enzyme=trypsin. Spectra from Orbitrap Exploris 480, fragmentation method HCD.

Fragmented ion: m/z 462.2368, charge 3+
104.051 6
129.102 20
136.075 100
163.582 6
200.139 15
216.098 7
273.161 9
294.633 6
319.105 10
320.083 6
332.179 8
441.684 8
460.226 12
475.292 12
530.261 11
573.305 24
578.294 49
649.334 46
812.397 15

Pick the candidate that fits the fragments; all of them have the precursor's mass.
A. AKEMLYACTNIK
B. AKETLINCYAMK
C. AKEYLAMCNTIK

(A)

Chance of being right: 99%
Fragment annotation: y4 (475.292); y5 (578.294); y6 (649.334); y7 (812.397); b2 (200.139); b4 (460.226); b5 (573.305); y1-H2O (129.102); TN internal (216.098); CTN internal (319.105); M immonium (104.051); Y immonium (136.075)